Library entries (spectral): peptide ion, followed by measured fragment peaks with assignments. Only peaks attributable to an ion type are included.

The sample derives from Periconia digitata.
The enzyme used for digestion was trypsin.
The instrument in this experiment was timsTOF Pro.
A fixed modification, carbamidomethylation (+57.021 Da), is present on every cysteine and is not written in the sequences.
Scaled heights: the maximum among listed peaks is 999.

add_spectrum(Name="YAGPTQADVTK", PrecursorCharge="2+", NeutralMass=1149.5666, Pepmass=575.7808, mz=np.array([916.467, 1150.556, 859.445, 762.392, 533.283, 661.345, 987.507, 462.249, 804.359, 494.251, 969.494, 449.732]), intensity=np.array([999, 546, 275, 229, 138, 122, 107, 68, 65, 61, 57, 49]), ion=["y9", "precursor", "y8", "y7", "y5", "y6", "y10", "y4", "b8", "y10++", "y10-H2O", "y9-H2O++"])
Conf.: secure

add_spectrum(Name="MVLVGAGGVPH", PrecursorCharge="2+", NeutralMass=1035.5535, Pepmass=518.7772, mz=np.array([693.365, 594.294, 806.448, 344.199, 466.235, 253.127, 203.119, 443.260, 415.271, 403.725, 881.493]), intensity=np.array([999, 883, 852, 174, 162, 117, 78, 72, 65, 36, 29]), ion=["y8", "y7", "y9", "b3", "y5", "y2", "a2", "b4", "a4", "y9++", "b10"])
Conf.: secure